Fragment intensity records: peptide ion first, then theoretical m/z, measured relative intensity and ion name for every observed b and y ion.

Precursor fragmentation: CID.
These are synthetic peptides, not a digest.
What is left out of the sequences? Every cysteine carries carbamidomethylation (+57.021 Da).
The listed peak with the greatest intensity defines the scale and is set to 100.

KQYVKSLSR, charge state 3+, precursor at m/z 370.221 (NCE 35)
129.084 ... 43 b2++
175.119 ... 6 y1+
188.121 ... 1 y3++
210.616 ... 1 b3++
231.637 ... 26 y4++
257.161 ... 2 b2+
260.150 ... 1 b4++
262.151 ... 39 y2+
295.685 ... 12 y5++
324.197 ... 4 b5++
345.219 ... 4 y6++
375.235 ... 25 y3+
420.224 ... 3 b3+
424.255 ... 2 b7++
426.751 ... 26 y7++
462.267 ... 100 y4+
467.771 ... 2 b8++
490.780 ... 50 y8++
519.293 ... 23 b4+
590.362 ... 7 y5+
647.388 ... 14 b5+
689.430 ... 2 y6+
734.420 ... 1 b6+
852.494 ... 1 y7+

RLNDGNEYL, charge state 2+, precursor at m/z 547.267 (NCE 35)
250.135 ... 1 b4++
270.192 ... 2 b2+
295.165 ... 36 y2+
335.667 ... 1 b6++
384.235 ... 4 b3+
400.188 ... 17 b7++
424.208 ... 3 y3+
481.720 ... 99 b8++
499.262 ... 4 b4+
538.251 ... 34 y4+
556.284 ... 1 b5+
595.272 ... 1 y5+
670.327 ... 8 b6+
710.299 ... 2 y6+
799.369 ... 100 b7+
824.342 ... 2 y7+
937.426 ... 1 y8+
962.433 ... 31 b8+

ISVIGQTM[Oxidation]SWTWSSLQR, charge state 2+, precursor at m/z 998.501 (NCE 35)
300.192 ... 3 b3+
303.178 ... 5 y2+
413.276 ... 8 b4+
416.262 ... 11 y3+
470.297 ... 3 b5+
503.294 ... 35 y4+
532.270 ... 1 y8++
590.326 ... 87 y5+
598.356 ... 7 b6+
649.303 ... 1 y10++
699.404 ... 7 b7+
763.856 ... 2 y12++
776.405 ... 87 y6+
792.367 ... 30 y13++
846.439 ... 6 b8+
848.909 ... 84 y14++
877.453 ... 100 y7+
898.443 ... 33 y15++
933.471 ... 13 b9+
941.959 ... 11 y16++
1063.532 ... 36 y8+
1119.550 ... 18 b10+
1150.564 ... 51 y9+
1220.598 ... 19 b11+
1297.599 ... 31 y10+
1398.647 ... 54 y11+
1406.677 ... 16 b12+
1493.709 ... 9 b13+
1526.706 ... 18 y12+
1580.741 ... 4 b14+
1583.727 ... 68 y13+
1693.825 ... 3 b15+
1696.811 ... 5 y14+
1795.880 ... 1 y15+
1821.884 ... 8 b16+
1882.912 ... 1 y16+

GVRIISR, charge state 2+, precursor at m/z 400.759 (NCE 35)
157.097 ... 21 b2+
175.119 ... 46 y1+
213.645 ... 1 b4++
262.151 ... 26 y2+
270.187 ... 1 b5++
313.198 ... 40 b3+
322.714 ... 13 y5++
372.248 ... 6 y6++
375.235 ... 57 y3+
426.282 ... 11 b4+
488.319 ... 100 y4+
539.366 ... 55 b5+
626.398 ... 49 b6+
644.420 ... 35 y5+

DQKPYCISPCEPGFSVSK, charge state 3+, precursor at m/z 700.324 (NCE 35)
210.626 ... 1 y4++
234.145 ... 4 y2+
235.124 ... 2 b4++
244.093 ... 5 b2+
284.160 ... 3 y5++
333.213 ... 2 y3+
361.198 ... 3 y7++
372.188 ... 4 b3+
396.671 ... 3 b6++
420.245 ... 5 y4+
425.719 ... 3 y8++
453.213 ... 9 b7++
469.241 ... 3 b4+
496.729 ... 26 b8++
545.255 ... 3 b9++
554.261 ... 100 y10++
567.314 ... 5 y5+
597.777 ... 37 y11++
624.335 ... 6 y6+
625.271 ... 9 b10++
632.304 ... 4 b5+
654.319 ... 5 y12++
689.792 ... 17 b11++
721.388 ... 26 y7+
738.318 ... 2 b12++
792.334 ... 4 b6+
840.363 ... 6 b14++
850.430 ... 7 y8+
864.392 ... 19 y15++
883.879 ... 2 b15++
905.419 ... 15 b7+
928.440 ... 10 y16++
976.930 ... 5 b17++
992.451 ... 35 b8+
992.469 ... 35 y17++
1010.461 ... 4 y9+
1089.503 ... 2 b9+
1107.514 ... 35 y10+
1194.546 ... 8 y11+
1249.534 ... 1 b10+
1307.630 ... 1 y12+
1378.577 ... 1 b11+

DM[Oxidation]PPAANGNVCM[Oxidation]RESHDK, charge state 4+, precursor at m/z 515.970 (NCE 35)
147.113 ... 1 y1+
200.103 ... 1 y3++
243.619 ... 1 y4++
257.796 ... 1 y6+++
262.140 ... 1 y2+
263.070 ... 22 b2+
360.122 ... 2 b3+
360.152 ... 2 y8+++
386.191 ... 3 y6++
399.199 ... 1 y3+
431.189 ... 6 y10+++
450.196 ... 7 y11+++
457.175 ... 3 b4+
459.709 ... 17 y7++
486.231 ... 7 y4+
488.210 ... 25 y12+++
511.889 ... 1 y13+++
528.212 ... 13 b5+
535.568 ... 2 y14+++
539.724 ... 21 y8++
567.919 ... 5 y15+++
589.258 ... 23 y9++
599.249 ... 13 b6+
600.270 ... 38 y16+++
600.580 ... 100 b16+++
615.273 ... 2 y5+
638.922 ... 3 b17+++
646.280 ... 15 y10++
649.282 ... 1 y17+++
674.790 ... 33 y11++
713.292 ... 2 b7+
723.800 ... 6 b13++
731.812 ... 16 y12++
767.330 ... 2 y13++
770.314 ... 2 b8+
771.374 ... 1 y6+
788.321 ... 1 b14++
851.375 ... 1 y15++
884.357 ... 2 b9+
900.367 ... 1 b16++
918.410 ... 1 y7+
957.880 ... 1 b17++
983.425 ... 1 b10+

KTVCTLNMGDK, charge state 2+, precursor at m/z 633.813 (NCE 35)
230.150 ... 3 b2+
262.140 ... 2 y2+
319.161 ... 5 y3+
329.218 ... 3 b3+
339.168 ... 1 y6++
409.215 ... 1 b7++
450.202 ... 11 y4+
469.707 ... 3 y8++
474.736 ... 1 b8++
489.249 ... 3 b4+
503.246 ... 1 b9++
519.241 ... 3 y9++
560.760 ... 2 b10++
564.245 ... 14 y5+
569.765 ... 1 y10++
590.297 ... 4 b5+
677.329 ... 13 y6+
703.381 ... 10 b6+
778.376 ... 24 y7+
817.424 ... 7 b7+
938.407 ... 50 y8+
948.464 ... 10 b8+
1005.486 ... 5 b9+
1037.475 ... 60 y9+
1120.513 ... 46 b10+
1138.523 ... 100 y10+

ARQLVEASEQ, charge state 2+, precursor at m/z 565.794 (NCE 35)
228.146 ... 5 b2+
276.119 ... 12 y2+
349.203 ... 1 b6++
356.204 ... 4 b3+
363.151 ... 38 y3+
384.722 ... 2 b7++
428.238 ... 2 b8++
434.188 ... 34 y4+
469.288 ... 39 b4+
492.759 ... 14 b9++
530.275 ... 1 y9++
568.357 ... 1 b5+
662.299 ... 15 y6+
697.399 ... 55 b6+
768.436 ... 85 b7+
775.383 ... 2 y7+
855.468 ... 44 b8+
903.442 ... 5 y8+
984.511 ... 100 b9+

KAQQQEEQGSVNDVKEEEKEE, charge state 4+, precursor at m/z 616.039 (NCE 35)
200.139 ... 1 b2+
228.632 ... 1 b4++
277.103 ... 1 y2+
292.661 ... 1 b5++
328.198 ... 6 b3+
340.501 ... 1 y8+++
357.182 ... 6 b6++
378.844 ... 1 y9+++
396.667 ... 1 y6++
405.198 ... 1 y3+
421.704 ... 15 b7++
456.257 ... 5 b4+
460.714 ... 1 y7++
485.733 ... 14 b8++
497.898 ... 4 y13+++
510.248 ... 9 y8++
514.244 ... 8 b9++
540.585 ... 17 y14+++
557.276 ... 1 b15+++
557.760 ... 5 b10++
567.762 ... 3 y9++
584.315 ... 11 b5+
607.294 ... 19 b11++
624.783 ... 11 y10++
626.613 ... 1 y16+++
643.305 ... 2 b17+++
664.315 ... 1 b12++
669.299 ... 5 y17+++
674.317 ... 15 y11++
686.319 ... 1 b18+++
713.358 ... 14 b6+
717.833 ... 21 y12++
721.829 ... 2 b13++
729.017 ... 1 b19+++
746.344 ... 100 y13++
754.672 ... 2 y19+++
771.363 ... 2 b14++
778.351 ... 1 y20+++
810.373 ... 42 y14++
835.411 ... 1 b15++
842.400 ... 10 b7+
874.895 ... 10 y15++
920.421 ... 1 y7+
939.416 ... 3 y16++
970.459 ... 1 b8+
1003.445 ... 1 y17++
1019.489 ... 1 y8+
1027.480 ... 1 b9+
1028.974 ... 1 b18++
1067.475 ... 1 y18++
1093.022 ... 1 b19++
1114.512 ... 1 b10+
1134.516 ... 1 y9+
1327.624 ... 1 b12+
1347.627 ... 1 y11+
1434.659 ... 1 y12+
1491.681 ... 1 y13+
1541.719 ... 1 b14+

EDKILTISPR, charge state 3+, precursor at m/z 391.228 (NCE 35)
136.589 ... 1 y2++
175.119 ... 2 y1+
180.106 ... 7 y3++
187.090 ... 5 b3++
236.648 ... 27 y4++
243.632 ... 1 b4++
245.077 ... 2 b2+
272.172 ... 15 y2+
287.171 ... 45 y5++
350.697 ... 4 b6++
359.204 ... 100 y3+
373.172 ... 9 b3+
407.239 ... 4 b7++
450.755 ... 1 b8++
464.303 ... 7 y8++
472.288 ... 44 y4+
486.256 ... 1 b4+
521.816 ... 2 y9++
573.336 ... 21 y5+
599.340 ... 4 b5+
686.420 ... 1 y6+
700.388 ... 2 b6+
813.472 ... 1 b7+
900.504 ... 1 b8+

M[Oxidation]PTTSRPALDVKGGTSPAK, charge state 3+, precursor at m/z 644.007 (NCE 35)
218.150 ... 1 y2+
245.095 ... 7 b2+
252.145 ... 1 y5++
309.166 ... 1 y7++
315.203 ... 6 y3+
345.666 ... 1 b6++
346.143 ... 1 b3+
373.214 ... 16 y8++
394.192 ... 1 b7++
402.235 ... 3 y4+
422.748 ... 75 y9++
429.711 ... 2 b8++
447.191 ... 1 b4+
480.261 ... 4 y10++
486.253 ... 3 b9++
503.282 ... 2 y5+
536.803 ... 2 y11++
543.766 ... 20 b10++
560.304 ... 8 y6+
572.322 ... 2 y12++
593.300 ... 11 b11++
617.325 ... 100 y7+
620.848 ... 7 y13++
657.348 ... 5 b12++
685.858 ... 3 b13++
690.324 ... 4 b6+
714.369 ... 1 b14++
742.415 ... 11 y15++
745.420 ... 13 y8+
764.893 ... 4 b15++
787.377 ... 1 b7+
792.939 ... 26 y16++
808.409 ... 6 b16++
843.463 ... 39 y17++
844.489 ... 19 y9+
858.414 ... 2 b8+
892.454 ... 34 b18++
959.516 ... 3 y10+
971.498 ... 3 b9+
1072.600 ... 1 y11+
1086.525 ... 40 b10+
1143.637 ... 1 y12+
1185.593 ... 9 b11+
1240.690 ... 1 y13+
1313.688 ... 1 b12+

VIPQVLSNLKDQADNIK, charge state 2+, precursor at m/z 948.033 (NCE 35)
310.213 ... 1 b3+
374.240 ... 34 y3+
438.271 ... 29 b4+
466.246 ... 1 y8++
489.267 ... 14 y4+
537.340 ... 18 b5+
560.304 ... 18 y5+
579.809 ... 1 y10++
604.356 ... 7 b11++
623.325 ... 6 y11++
650.424 ... 20 b6+
668.385 ... 4 b12++
679.867 ... 2 y12++
688.362 ... 64 y6+
703.904 ... 11 b13++
729.402 ... 30 y13++
737.456 ... 9 b7+
761.417 ... 10 b14++
793.431 ... 10 y14++
803.389 ... 62 y7+
818.439 ... 24 b15++
851.499 ... 10 b8+
874.981 ... 26 b16++
898.499 ... 42 y16++
931.484 ... 62 y8+
964.583 ... 24 b9+
1044.568 ... 21 y9+
1092.678 ... 7 b10+
1158.611 ... 45 y10+
1207.704 ... 43 b11+
1245.643 ... 100 y11+
1335.763 ... 12 b12+
1358.727 ... 78 y12+
1406.800 ... 16 b13+
1457.796 ... 23 y13+
1521.827 ... 44 b14+
1585.854 ... 4 y14+
1635.870 ... 11 b15+
1682.907 ... 21 y15+
1748.954 ... 4 b16+